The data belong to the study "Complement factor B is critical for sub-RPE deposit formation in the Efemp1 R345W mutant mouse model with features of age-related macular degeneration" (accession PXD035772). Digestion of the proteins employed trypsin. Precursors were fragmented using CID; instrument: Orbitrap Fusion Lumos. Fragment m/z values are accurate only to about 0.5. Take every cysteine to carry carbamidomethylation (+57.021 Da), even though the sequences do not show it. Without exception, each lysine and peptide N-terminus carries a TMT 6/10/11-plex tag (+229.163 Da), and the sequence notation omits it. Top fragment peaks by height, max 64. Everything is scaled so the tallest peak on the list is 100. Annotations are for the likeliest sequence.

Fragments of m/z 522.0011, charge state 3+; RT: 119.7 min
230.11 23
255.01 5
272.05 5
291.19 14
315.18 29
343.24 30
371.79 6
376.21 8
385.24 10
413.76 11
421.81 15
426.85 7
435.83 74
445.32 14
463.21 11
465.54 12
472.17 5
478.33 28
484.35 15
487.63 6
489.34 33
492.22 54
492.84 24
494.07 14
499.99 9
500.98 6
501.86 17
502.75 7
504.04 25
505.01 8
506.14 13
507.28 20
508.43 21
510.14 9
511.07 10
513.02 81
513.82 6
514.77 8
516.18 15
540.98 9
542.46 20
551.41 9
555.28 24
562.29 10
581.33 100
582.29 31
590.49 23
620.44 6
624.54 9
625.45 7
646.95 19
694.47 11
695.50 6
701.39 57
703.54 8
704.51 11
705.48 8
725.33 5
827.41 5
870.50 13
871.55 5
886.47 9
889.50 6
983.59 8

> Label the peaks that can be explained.
y2 = 272.05; b5²⁺ = 371.79; y3 = 385.24; b6-H2O²⁺ = 426.85; b6²⁺ = 435.83; y4 = 484.35; b7²⁺ = 492.22; parent-H2O³⁺ = 516.18; b8²⁺ = 540.98; a3 = 542.46; y5 = 581.33; y5 13C = 582.29; b10²⁺ = 646.95; y6 = 694.47; b6 = 870.50; b6 13C = 871.55; b7 = 983.59

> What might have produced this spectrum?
{"RALATQLPVIPR": "high, 99%"}

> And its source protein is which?
Oxaloacetate tautomerase Fahd2a, mitochondrial (Fahd2a, Q3TC72), residues 82 to 93.

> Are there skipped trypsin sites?
Missed sites: 1, after R1.